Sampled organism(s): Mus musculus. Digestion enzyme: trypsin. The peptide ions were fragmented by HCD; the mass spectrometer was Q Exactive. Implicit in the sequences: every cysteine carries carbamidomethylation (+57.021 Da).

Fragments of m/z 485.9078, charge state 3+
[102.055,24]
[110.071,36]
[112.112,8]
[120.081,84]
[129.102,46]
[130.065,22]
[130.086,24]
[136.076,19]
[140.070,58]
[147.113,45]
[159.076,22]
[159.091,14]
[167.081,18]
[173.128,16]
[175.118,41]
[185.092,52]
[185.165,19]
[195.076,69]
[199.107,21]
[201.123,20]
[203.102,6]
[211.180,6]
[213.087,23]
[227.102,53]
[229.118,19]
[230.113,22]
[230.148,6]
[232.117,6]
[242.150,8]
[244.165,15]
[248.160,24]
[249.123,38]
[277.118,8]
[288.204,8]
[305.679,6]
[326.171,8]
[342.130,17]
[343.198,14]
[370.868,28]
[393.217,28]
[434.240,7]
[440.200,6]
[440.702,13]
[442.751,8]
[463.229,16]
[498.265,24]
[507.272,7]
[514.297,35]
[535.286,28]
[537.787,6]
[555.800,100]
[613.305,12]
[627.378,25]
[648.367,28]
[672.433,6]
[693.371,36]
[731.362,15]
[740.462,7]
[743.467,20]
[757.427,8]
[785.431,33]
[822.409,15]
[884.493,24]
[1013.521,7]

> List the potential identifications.
#1 ETDPEVHLTWTK	secure

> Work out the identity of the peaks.
102.055 [a(1)], 110.071 [imm(H)], 129.102 [y(1)-H2O], 130.086 [y(1)-NH3], 147.113 [y(1)], 159.091 [imm(W)], 203.102 [a(2)], 213.087 [b(2)-H2O], 230.148 [y(2)-H2O], 248.160 [y(2)], 326.171 [PEV internal], 342.130 [DPE internal], 370.868 [y(9)^3], 393.217 [y(6)^2], 434.240 [y(3)], 442.751 [y(7)^2], 463.229 [PEVH internal], 498.265 [y(8)-H2O^2], 507.272 [y(8)^2], 535.286 [y(4)], 555.800 [y(9)^2], 613.305 [y(10)^2], 648.367 [y(5)], 785.431 [y(6)], 884.493 [y(7)], 1013.521 [y(8)]